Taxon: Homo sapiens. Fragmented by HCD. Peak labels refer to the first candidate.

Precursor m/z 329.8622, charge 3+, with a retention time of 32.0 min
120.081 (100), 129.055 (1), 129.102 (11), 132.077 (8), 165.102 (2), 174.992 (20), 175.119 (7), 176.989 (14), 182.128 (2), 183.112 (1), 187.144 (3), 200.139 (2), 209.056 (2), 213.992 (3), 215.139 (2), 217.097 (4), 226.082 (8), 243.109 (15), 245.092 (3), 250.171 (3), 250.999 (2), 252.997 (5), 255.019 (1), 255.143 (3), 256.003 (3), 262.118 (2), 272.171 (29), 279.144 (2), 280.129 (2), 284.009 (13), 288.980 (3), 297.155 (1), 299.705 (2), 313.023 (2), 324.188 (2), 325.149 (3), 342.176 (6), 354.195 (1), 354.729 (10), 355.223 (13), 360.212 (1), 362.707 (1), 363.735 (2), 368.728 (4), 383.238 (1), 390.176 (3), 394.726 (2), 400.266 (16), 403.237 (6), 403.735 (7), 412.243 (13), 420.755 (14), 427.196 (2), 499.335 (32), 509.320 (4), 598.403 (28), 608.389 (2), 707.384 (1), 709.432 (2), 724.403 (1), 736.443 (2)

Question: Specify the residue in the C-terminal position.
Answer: Arginine (R)

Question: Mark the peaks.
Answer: 120.081 is immonium F, 175.119 is y1, 200.139 is y5^3, 243.109 is int(NQ), 245.092 is b2-NH3, 250.171 is y4^2, 255.143 is y2-NH3, 262.118 is b2, 272.171 is y2, 299.705 is y5^2, 324.188 is p-NH3^3, 342.176 is int(NQV), 355.223 is y6-NH3^2, 363.735 is y6^2, 383.238 is y3-NH3, 390.176 is b3, 400.266 is y3, 412.243 is y7-NH3^2, 420.755 is y7^2, 499.335 is y4, 598.403 is y5, 709.432 is y6-NH3

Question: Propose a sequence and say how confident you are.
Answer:
1) FNQVVKPR, probability 99%